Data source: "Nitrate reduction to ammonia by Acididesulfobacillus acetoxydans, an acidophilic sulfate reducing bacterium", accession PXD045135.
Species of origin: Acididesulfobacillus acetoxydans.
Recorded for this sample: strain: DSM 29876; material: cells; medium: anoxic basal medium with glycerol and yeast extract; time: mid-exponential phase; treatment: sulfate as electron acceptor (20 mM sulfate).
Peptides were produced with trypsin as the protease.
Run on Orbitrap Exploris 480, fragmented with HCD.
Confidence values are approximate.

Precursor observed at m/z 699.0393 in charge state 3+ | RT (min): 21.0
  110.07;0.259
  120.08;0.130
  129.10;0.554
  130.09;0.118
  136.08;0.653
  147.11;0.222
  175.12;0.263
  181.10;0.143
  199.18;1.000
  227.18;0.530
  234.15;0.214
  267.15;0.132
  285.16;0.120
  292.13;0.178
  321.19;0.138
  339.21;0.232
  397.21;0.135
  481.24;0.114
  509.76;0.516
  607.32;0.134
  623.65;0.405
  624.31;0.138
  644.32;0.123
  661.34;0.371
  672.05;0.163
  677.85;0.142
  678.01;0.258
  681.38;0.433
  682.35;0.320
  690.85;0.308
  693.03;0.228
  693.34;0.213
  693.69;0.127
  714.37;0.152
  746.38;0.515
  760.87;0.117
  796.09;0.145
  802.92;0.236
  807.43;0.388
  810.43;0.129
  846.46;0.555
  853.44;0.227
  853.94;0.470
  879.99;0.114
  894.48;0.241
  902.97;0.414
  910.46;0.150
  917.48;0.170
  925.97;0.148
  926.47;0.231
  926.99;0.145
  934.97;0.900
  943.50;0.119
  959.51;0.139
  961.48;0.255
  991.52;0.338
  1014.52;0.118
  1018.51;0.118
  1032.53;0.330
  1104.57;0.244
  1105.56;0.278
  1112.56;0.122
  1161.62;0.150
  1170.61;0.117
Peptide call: ILYTLHELGM(ox)TPNKAYSK
Reliability: 0.99
Mods: oxidation on M10
Molecular formula: C95H151N23O28S
Calculated monoisotopic mass: 2094.0820 Da
Error: +6.7 ppm
Matched intensity: 46%
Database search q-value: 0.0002
Protein: DNA gyrase subunit A (gyrA, A0A8S0Y1R4)
Organism: Acididesulfobacillus acetoxydans
Precursor neutral mass: 2094.096 Da
Residues the ladder does not order: E7-L8, G9-T11, P12-A15
Peak assignments: immonium H at 110.07, y1-H2O+ at 129.10, y1-NH3+ at 130.09, immonium Y at 136.08, y1+ at 147.11, a2+ at 199.18, b2+ at 227.18, y2+ at 234.15, y3+ at 397.21, int PNKAYS at 661.34, y12++ at 677.85, p-H2O+++ at 693.03, y13-CH4SO++ at 714.37, y13++ at 746.38, y14++ at 802.92, y7+ at 807.43, y15++ at 853.44, y16-H2O++ at 925.97, y16-NH3++ at 926.47, y16++ at 934.97, y17++ at 991.52, y10+ at 1112.56